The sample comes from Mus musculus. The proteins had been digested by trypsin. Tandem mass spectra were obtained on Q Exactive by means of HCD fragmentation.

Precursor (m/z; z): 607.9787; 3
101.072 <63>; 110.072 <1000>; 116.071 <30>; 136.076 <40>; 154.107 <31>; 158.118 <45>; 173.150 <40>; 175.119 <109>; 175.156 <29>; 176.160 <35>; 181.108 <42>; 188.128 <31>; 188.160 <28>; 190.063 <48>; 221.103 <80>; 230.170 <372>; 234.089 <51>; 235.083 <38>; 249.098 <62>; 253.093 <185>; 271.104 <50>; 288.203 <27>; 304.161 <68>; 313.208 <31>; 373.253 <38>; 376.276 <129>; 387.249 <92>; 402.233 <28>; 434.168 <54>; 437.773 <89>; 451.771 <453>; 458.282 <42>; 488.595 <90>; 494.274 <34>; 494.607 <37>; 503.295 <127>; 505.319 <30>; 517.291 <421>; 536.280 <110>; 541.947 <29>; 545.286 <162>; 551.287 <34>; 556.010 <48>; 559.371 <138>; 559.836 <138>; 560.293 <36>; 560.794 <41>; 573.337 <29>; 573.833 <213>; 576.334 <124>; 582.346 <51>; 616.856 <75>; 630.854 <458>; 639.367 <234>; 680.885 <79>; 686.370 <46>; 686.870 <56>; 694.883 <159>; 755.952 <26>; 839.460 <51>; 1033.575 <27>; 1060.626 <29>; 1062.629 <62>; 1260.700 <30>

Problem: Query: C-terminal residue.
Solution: Tyrosine (Y)

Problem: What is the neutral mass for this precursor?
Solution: Subtract 1.00728 from the m/z and multiply the result by 3: 1820.914 Da.

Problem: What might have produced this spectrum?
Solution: [TMT6plex]-GK[TMT6plex]EEMLNQHDY
Reliability: very likely, 95%
Alternative assignments: none

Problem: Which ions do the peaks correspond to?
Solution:
| m/z | ion |
|---|---|
| 110.072 | imm. H |
| 630.854 | b_7++ |
| 451.771 | b_4++ |
| 517.291 | b_5++ |
| 230.170 | tag ion |
| 573.833 | b_6++ |
| 253.093 | internal HD |
| 694.883 | b_8++ |
| 387.249 | b_3++ |
| 101.072 | imm. Q |
| 686.870 | b_8-NH3++ 13C |
| 434.168 | y_3 |
| 686.370 | b_8-NH3++ |
| 136.076 | imm. Y |
| 1260.700 | b_7 |
| 1033.575 | b_5 |

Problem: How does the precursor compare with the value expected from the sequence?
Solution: The expected m/z is 607.9784, making the error +0.5 ppm.

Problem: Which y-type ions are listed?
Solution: y3.